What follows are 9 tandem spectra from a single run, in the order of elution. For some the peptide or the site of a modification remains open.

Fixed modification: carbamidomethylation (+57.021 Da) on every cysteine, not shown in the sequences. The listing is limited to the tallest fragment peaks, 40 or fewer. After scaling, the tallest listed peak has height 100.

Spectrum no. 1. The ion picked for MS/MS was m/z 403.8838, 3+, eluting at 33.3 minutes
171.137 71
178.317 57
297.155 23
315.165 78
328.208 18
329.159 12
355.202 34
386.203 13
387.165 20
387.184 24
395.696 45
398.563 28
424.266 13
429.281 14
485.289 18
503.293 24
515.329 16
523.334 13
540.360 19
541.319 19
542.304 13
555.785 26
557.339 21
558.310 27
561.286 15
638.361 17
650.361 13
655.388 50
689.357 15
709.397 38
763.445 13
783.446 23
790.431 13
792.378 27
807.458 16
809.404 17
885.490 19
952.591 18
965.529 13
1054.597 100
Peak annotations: y9++ (555.785), z5 (650.361), z6 +I (763.445), c5 (561.286), c8 +KIY (965.529)
Best hit: VSDEIKIYDK
Reliability: 0.90
Mass error: +0.6 ppm
Looks chimeric with: RPGLVDAVTQR (3+), giving b4 (424.266), y4 (503.293), b5 (523.334), b6 (638.361), y6 (689.357), b7 (709.397)

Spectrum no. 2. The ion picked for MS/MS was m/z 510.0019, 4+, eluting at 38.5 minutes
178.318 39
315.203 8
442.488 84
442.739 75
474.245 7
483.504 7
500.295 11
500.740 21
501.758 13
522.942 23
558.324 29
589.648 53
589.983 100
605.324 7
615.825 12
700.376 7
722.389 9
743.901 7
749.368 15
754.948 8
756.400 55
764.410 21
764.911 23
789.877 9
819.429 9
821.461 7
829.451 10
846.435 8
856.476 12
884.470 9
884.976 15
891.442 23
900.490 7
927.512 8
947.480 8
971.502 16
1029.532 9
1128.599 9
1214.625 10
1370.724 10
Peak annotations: z14++ (789.877)
Best hit: EKANHSEVM(+15.99)HIIGDVEGR
Reliability: 0.60

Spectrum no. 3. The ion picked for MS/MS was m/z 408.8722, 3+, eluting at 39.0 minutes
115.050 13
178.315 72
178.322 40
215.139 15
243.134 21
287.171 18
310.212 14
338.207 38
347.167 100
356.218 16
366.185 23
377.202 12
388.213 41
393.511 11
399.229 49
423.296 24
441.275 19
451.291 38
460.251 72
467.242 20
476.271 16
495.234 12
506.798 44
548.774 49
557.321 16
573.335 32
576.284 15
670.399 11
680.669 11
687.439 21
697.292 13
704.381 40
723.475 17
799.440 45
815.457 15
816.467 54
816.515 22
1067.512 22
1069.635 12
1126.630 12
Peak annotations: y7++ (467.242), y8++ +Y (548.774), y8+++ (366.185), z9++ (576.284), c4 (495.234), c6 +DS (697.292), c9 +EIK (1067.512)
Best hit: GAYWDSEIKR
Reliability: 0.90
Mass error: +1.0 ppm

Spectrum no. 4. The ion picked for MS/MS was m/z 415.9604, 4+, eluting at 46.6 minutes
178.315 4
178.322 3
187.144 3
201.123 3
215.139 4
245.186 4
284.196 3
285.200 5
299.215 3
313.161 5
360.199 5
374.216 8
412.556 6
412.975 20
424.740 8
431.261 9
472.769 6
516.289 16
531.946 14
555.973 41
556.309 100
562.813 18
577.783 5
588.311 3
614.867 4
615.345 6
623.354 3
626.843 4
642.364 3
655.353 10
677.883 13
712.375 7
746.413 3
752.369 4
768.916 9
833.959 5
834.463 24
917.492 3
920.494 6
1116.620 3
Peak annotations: y4 (360.199), b5 (556.309), b11++ (577.783), c15++ (752.369)
Best hit: QALDKHGFDAAFGGAR
Reliability: 0.90
Mass error: +0.4 ppm

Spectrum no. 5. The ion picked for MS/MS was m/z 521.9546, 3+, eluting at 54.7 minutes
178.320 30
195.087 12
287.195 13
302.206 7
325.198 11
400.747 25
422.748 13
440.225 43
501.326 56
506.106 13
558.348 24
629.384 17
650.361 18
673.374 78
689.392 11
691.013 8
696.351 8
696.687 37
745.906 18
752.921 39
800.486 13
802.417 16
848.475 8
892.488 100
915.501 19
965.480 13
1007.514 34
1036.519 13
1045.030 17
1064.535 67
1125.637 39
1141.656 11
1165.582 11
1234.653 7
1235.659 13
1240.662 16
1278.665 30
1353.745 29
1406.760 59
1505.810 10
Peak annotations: y6 (689.392), y10 (1141.656), z2 +KR (287.195), z4 +TI (501.326), z5 +G (558.348), z6 +D (673.374), z7 +E (802.417), z8 +L (915.501), z10 +IP (1125.637), z11 +D (1240.662), z12 +L (1353.745), z13++ +H (745.906), b2 +GH (195.087), c3 +GHL (325.198), c4 +D (440.225), c6 +IP (650.361), c8 +LE (892.488), c9 +D (1007.514), c10 +G (1064.535), c11 +T (1165.582), c12 +I (1278.665), c13 +K (1406.760)
Best hit: GHLDIPLEDGTIKR
Reliability: 0.99
Mass error: +0.2 ppm

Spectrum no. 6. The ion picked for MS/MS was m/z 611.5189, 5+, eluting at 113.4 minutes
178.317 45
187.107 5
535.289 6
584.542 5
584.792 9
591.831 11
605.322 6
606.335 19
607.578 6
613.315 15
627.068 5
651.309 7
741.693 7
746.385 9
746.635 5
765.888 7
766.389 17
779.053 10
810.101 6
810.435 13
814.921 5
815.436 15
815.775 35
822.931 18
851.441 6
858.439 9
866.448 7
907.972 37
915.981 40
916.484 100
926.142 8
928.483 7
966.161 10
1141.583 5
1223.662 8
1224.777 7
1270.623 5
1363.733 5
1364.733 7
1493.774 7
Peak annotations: y5 (606.335), b21+++ (779.053), c26+++ (966.161), b11-NH3++ (584.792)
Best hit: VYKDAPHGFAVTHAQQLNEDLLGFLNR
Reliability: 0.60

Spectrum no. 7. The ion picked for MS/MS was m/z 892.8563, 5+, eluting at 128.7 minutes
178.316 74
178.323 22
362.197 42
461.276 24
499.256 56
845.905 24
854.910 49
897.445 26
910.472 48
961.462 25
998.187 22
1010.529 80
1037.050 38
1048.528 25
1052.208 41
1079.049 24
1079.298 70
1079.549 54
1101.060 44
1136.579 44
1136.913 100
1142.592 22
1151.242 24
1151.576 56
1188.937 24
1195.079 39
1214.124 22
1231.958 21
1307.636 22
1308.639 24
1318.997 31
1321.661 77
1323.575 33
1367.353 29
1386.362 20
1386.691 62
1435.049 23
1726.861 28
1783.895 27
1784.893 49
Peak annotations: z12 (1307.636), z17++ (961.462), z22++ (1195.079), z24++ +RP (1321.661), z31+++ (1151.242), z32+++ +L (1188.937), z37+++ (1367.353), z38+++ +G (1386.362), b31+++ (1136.913), c3 +MRG (362.197), c4 +H (499.256), c8 (897.445), c9 +L (1010.529), c16++ (910.472), c18++ +RP (1037.050), c22++ (1214.124), c28+++ (1052.208), c31+++ +GLT (1142.592), c39+++ (1435.049), z12+H (1308.639), b16-H2O (1784.893), z31+++ iso1 (1151.576), z38+++ iso1 (1386.691)
Best hit: MRGHQAAQLDPLGLWQRPAPADLSINHYGLTNADLDTTFR
Reliability: 0.90
Mass error: +4.6 ppm

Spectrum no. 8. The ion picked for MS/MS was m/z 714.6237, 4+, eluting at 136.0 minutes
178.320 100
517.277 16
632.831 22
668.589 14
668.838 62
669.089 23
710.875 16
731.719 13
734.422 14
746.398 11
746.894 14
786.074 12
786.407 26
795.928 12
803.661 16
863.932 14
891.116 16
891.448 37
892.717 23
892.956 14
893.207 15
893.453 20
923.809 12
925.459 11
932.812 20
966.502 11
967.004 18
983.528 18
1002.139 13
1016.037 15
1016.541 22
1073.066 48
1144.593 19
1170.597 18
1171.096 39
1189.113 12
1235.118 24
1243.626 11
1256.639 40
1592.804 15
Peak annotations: y20+++ (731.719), y21+++ +Y (786.074), y23+++ +WE (891.116), y23++++ (668.589), z8 (925.459), z11++ +KPN (632.831), z13++ +NL (746.398), z14++ +V (795.928), z21++ (1170.597), z22++ +E (1235.118), c4 (517.277), c14 (1592.804), c17++ +KPN (966.502), c18++ +V (1016.037), c20++ +AW (1144.593), c22++ +SH (1256.639), z13++ iso1 (746.894), y21+++ iso1 (786.407), y23+++ iso1 (891.448), c17++ iso1 (967.004), c18++ iso1 (1016.541), z21++ iso1 (1171.096)
Best hit: AIWEYPDVFAGVNLKPNVAWSHDVK
Reliability: 0.90
Mass error: +7.5 ppm

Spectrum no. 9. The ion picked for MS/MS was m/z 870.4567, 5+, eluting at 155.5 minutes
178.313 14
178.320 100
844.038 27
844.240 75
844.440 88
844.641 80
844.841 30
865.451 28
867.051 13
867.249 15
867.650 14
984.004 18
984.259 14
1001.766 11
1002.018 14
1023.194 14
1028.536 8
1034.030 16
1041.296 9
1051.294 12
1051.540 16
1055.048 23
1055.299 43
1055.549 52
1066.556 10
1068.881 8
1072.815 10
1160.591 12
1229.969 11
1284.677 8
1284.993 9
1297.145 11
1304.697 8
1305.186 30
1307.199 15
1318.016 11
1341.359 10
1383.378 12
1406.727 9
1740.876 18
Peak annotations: c38+++ (1383.378), prec-NH3^5 (867.051), prec-NH3^5 iso1 (867.249)
Best hit: ASITLVDTNLTHIWKPLLHEVAAGSLNSSEDELNYVAQAK
Reliability: 0.60

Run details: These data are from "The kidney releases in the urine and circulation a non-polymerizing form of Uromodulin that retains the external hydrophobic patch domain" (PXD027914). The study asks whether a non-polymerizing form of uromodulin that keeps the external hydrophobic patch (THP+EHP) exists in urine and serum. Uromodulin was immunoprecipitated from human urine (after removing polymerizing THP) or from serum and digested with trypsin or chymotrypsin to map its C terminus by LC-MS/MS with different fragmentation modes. Sample details: organism: Homo sapiens; method: Orbitrap Fusion Lumos, trypsin digest, EThcD. The proteins had been digested by trypsin. Precursor fragmentation: EThcD.